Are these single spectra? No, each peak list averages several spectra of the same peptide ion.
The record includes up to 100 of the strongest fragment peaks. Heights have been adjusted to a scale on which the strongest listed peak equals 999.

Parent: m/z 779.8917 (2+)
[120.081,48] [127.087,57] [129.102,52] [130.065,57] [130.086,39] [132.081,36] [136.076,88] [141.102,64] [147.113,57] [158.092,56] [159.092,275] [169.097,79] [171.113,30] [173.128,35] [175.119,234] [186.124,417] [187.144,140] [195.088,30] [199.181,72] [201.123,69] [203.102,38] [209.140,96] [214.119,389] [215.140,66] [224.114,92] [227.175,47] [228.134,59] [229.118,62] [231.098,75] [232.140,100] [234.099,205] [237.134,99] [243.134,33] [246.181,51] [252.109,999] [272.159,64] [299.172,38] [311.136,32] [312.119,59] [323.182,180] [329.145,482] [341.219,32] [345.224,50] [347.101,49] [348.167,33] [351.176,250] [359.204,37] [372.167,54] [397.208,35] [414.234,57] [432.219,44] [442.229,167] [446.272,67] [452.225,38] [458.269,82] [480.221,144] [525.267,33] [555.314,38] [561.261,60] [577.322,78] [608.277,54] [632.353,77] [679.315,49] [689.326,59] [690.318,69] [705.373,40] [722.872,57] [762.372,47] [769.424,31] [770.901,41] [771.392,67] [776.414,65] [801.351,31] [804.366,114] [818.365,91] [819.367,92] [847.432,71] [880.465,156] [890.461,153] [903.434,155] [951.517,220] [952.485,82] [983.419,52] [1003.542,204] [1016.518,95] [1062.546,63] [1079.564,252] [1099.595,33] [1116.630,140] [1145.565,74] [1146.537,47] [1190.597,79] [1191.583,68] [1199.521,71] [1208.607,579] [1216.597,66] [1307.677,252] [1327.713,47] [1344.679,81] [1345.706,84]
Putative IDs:
  GGHVEQATFWTGLR (99%)
Modified residues: none; Theoretical neutral mass: 1557.7688 Da; Matched intensity: 50%; Bond coverage: 10 of 13; Source protein: D-amino acid dehydrogenase (dadA, P0A6J5); Residues: 342-355; Taxon: Escherichia coli
Fragment annotation:
175.119 → y1
345.224 → y3
446.272 → y4
632.353 → y5
880.465 → y7
1079.564 → y9
1208.607 → y10
1307.677 → y11
722.872 → y12^2
252.109 → b3
351.176 → b4
480.221 → b5
608.277 → b6
679.315 → b7
158.092 → y1-NH3
1062.546 → y9-NH3
1190.597 → y10-H2O
1191.583 → y10-NH3
234.099 → b3-H2O
224.114 → a3
323.182 → a4
452.225 → a5
171.113 → internal GL
195.088 → internal GH
201.123 → internal VE-CO
209.140 → internal HV-CO
229.118 → internal VE
237.134 → internal HV
272.159 → internal TGL
311.136 → internal EQA-H2O
329.145 → internal EQA
120.081 → F immonium
159.092 → W immonium

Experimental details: Origin (species): Escherichia coli. Fragmentation technique: HCD.